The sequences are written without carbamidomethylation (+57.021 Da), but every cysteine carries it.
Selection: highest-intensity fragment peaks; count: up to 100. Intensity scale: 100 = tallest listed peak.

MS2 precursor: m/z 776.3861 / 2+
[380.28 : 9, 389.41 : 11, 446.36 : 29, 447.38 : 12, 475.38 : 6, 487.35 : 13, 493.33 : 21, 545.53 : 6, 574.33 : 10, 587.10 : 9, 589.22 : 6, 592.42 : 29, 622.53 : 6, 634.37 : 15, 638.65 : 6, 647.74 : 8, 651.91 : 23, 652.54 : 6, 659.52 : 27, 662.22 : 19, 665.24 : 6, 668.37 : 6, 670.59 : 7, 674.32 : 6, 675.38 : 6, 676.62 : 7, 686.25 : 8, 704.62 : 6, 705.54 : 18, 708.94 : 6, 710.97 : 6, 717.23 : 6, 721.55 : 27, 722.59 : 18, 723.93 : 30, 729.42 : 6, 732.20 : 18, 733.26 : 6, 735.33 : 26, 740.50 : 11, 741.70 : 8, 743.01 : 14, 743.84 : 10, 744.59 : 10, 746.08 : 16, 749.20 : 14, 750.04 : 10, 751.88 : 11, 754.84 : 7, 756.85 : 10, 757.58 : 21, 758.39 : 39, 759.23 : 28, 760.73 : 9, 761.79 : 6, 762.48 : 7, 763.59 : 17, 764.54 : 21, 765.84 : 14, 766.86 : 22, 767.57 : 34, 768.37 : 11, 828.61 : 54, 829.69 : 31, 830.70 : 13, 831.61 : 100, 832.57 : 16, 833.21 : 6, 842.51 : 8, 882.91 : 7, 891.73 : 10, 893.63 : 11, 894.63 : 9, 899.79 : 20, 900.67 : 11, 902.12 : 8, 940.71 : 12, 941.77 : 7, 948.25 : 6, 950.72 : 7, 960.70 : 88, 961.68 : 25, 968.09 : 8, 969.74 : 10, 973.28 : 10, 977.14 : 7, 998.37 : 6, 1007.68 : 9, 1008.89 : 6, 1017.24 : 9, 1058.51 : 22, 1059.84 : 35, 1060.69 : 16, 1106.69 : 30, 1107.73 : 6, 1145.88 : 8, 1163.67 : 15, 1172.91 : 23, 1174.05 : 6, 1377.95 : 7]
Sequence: SYELVEGDGGVGTIR
Match confidence: 99%
Competing matches: -
Mods: none
Monoisotopic mass: 1550.7577 Da
Error: -0.0 ppm
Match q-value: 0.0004
Species: Selaginella moellendorffii
Order taken from the database: S1-E3, G7-D8, T13-I14
Annotation: 380.28 (b3+) | 389.41 (y3+) | 446.36 (y4+) | 447.38 (y4+ 13C) | 475.38 (b4-H2O+) | 493.33 (b4+) | 545.53 (y5+) | 574.33 (b5-H2O+) | 587.10 (y12++) | 592.42 (b5+) | 659.52 (y7+) | 721.55 (b6+) | 757.58 (y8-NH3+) | 767.57 (precursor-H2O++) | 831.61 (y9+) | 832.57 (y9+ 13C) | 893.63 (b8+) | 950.72 (b9+) | 960.70 (y10+) | 961.68 (y10+ 13C) | 1007.68 (b10+) | 1059.84 (y11+) | 1060.69 (y11+ 13C) | 1106.69 (b11+) | 1107.73 (b11+ 13C) | 1163.67 (b12+) | 1172.91 (y12+) | 1174.05 (y12+ 13C) | 1377.95 (b14+)

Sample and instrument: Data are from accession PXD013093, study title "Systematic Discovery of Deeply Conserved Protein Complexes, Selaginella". The sample material stems from Selaginella moellendorffii. Sample conditions: run type: fraction series; material: green tissue; extract: native protein extract, size exclusion chromatography; fraction: SEC fraction 33. Digestion protease: trypsin. Data were collected on Orbitrap Fusion Lumos. MS2 resolution: low (0.5 m/z tolerance).